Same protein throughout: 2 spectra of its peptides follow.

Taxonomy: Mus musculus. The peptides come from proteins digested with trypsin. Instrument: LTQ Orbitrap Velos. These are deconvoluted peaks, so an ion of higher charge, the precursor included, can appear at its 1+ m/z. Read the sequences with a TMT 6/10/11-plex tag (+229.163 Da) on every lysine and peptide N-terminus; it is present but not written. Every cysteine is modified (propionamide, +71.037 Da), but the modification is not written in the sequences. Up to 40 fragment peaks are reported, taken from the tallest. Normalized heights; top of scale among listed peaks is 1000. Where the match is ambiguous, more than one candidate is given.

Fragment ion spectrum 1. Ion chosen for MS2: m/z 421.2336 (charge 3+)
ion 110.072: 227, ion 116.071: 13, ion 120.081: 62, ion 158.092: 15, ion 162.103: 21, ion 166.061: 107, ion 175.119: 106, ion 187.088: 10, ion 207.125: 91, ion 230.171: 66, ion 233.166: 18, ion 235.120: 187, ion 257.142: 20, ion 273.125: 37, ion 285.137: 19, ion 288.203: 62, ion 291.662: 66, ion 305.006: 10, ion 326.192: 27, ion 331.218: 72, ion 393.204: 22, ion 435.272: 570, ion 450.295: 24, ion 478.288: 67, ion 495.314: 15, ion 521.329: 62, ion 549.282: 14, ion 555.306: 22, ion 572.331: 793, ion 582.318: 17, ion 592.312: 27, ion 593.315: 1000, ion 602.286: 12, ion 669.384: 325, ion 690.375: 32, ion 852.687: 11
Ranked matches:
  TFDPHFLR (almost certain)
Ions assigned:
ion 110.072: 227 [immonium H], ion 116.071: 13 [?], ion 120.081: 62 [immonium F], ion 158.092: 15 [y1-NH3], ion 162.103: 21 [?], ion 166.061: 107 [?], ion 175.119: 106 [y1], ion 187.088: 10 [?], ion 207.125: 91 [internal-PH-CO], ion 230.171: 66 [cleaved tag], ion 233.166: 18 [?], ion 235.120: 187 [internal-PH], ion 257.142: 20 [internal-HF-CO], ion 273.125: 37 [?], ion 285.137: 19 [internal-HF], ion 288.203: 62 [y2], ion 291.662: 66 [?], ion 305.006: 10 [?], ion 326.192: 27 [?], ion 331.218: 72 [b1], ion 393.204: 22 [?], ion 435.272: 570 [y3], ion 450.295: 24 [a2], ion 478.288: 67 [b2], ion 495.314: 15 [?], ion 521.329: 62 [?], ion 549.282: 14 [?], ion 555.306: 22 [y4-NH3], ion 572.331: 793 [y4], ion 582.318: 17 [?], ion 592.312: 27 [?], ion 593.315: 1000 [b3], ion 602.286: 12 [?], ion 669.384: 325 [y5], ion 690.375: 32 [?], ion 852.687: 11 [?]

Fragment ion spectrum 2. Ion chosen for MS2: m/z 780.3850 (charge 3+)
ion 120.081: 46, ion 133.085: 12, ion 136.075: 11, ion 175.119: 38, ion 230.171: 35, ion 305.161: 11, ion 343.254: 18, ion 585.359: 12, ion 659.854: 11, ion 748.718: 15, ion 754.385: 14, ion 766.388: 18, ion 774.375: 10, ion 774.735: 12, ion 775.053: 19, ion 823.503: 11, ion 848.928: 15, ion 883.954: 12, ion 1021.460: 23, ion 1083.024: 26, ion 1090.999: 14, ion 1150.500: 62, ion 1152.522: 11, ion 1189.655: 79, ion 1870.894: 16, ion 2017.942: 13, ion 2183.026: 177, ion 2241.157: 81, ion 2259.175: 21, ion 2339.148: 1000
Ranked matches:
  IQNVRFSDEGGYTCFFR (almost certain)
Ions assigned:
ion 120.081: 46 [immonium F], ion 133.085: 12 [?], ion 136.075: 11 [immonium Y], ion 175.119: 38 [y1], ion 230.171: 35 [cleaved tag], ion 305.161: 11 [y2-NH3], ion 343.254: 18 [b1], ion 585.359: 12 [b3], ion 659.854: 11 [b9^2], ion 748.718: 15 [?], ion 754.385: 14 [?], ion 766.388: 18 [?], ion 774.375: 10 [precursor-H2O^3], ion 774.735: 12 [?], ion 775.053: 19 [?], ion 823.503: 11 [b5-NH3], ion 848.928: 15 [b13^2], ion 883.954: 12 [?], ion 1021.460: 23 [y8], ion 1083.024: 26 [b16^2], ion 1090.999: 14 [?], ion 1150.500: 62 [y9], ion 1152.522: 11 [?], ion 1189.655: 79 [b8], ion 1870.894: 16 [b14], ion 2017.942: 13 [b15], ion 2183.026: 177 [?], ion 2241.157: 81 [?], ion 2259.175: 21 [?], ion 2339.148: 1000 [precursor]

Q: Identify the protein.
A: Myelin-oligodendrocyte glycoprotein (Mog, Q61885).

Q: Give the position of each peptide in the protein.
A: IQNVRFSDEGGYTCFFR (113-129), TFDPHFLR (195-202).

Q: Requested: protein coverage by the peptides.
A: The covered part amounts to 25 of 246 residues (10%).